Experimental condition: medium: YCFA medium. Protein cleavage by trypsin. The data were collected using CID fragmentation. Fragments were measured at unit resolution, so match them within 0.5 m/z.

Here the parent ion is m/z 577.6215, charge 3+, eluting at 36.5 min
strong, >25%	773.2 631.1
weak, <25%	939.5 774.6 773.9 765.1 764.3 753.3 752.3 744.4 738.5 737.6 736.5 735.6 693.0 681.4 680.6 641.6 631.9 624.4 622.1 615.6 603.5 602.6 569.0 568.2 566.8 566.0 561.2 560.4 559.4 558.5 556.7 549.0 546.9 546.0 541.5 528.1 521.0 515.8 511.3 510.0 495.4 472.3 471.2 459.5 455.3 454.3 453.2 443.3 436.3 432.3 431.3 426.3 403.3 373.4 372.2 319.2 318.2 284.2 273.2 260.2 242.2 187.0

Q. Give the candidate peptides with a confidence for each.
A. GEANVGLTADHAYTVGR
Confidence: 99%

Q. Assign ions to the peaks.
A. 454.3 -> b5-NH3 or y13+++, 471.2 -> b5, 472.3 -> b5 M+1, 495.4 -> y9++, 528.1 -> b6, 546.0 -> y10++, 602.6 -> y11++, 631.1 -> y12++, 680.6 -> y13++, 737.6 -> y14++, 773.2 -> y15++

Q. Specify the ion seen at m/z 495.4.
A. The identity of the m/z 495.4 peak is y9++: the last 9 residues (ADHAYTVGR), charge 2+.

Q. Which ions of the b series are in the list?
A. b5 and b6.

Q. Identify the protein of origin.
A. Phosphoglucosamine mutase (glmM, A0A1M6FJV8, Butyrivibrio fibrisolvens), residues 12 to 28.